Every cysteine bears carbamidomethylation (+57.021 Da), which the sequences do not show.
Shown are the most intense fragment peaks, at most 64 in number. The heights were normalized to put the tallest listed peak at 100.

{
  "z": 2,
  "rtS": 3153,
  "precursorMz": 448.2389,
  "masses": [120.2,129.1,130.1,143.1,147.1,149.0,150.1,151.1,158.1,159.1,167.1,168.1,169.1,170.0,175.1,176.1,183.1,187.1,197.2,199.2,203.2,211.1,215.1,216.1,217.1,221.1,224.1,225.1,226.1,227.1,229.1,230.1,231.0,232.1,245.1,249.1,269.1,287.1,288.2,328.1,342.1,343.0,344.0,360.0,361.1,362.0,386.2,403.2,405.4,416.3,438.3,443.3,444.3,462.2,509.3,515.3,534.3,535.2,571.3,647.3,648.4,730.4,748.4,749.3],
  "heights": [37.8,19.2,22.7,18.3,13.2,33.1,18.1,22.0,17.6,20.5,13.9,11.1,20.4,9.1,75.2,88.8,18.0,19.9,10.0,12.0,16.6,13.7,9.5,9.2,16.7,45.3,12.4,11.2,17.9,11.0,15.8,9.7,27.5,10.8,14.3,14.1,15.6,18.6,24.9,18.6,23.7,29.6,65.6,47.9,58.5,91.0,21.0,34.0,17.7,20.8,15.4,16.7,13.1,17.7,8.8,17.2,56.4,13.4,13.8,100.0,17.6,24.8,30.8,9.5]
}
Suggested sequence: FTLMVER, 99%
Monoisotopic mass: 894.4633 Da; Mass error: -0.1 ppm; Protein: Pyridoxamine 5'-phosphate oxidase-related, FMN-binding protein (MSMEI_5565, I7FL29); Position in protein: 65-71; Taxon: Mycolicibacterium smegmatis; Measured neutral mass: 894.463 Da
Peak identities: 647.3 y5, 175.1 y1, 534.3 y4, 221.1 a2, 403.2 y3, 748.4 y6, 231.0 b2-18, 730.4 y6-18, 386.2 y3-17, 287.1 y2-17, 648.4 y5 isotope, 158.1 y1-17, 249.1 b2, 535.2 y4 isotope, 749.3 y6 isotope

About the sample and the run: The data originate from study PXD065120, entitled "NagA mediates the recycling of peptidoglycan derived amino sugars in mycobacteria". Organism: Mycolicibacterium smegmatis. Conditions of this sample: material: whole cells; medium: Middlebrook 7H9; time: mid-exponential phase (OD600 0.8); genotype: nagA deletion mutant. Digestion protease: trypsin. MS used: Orbitrap Fusion. The fragment scans are low resolution (about ±0.5 m/z).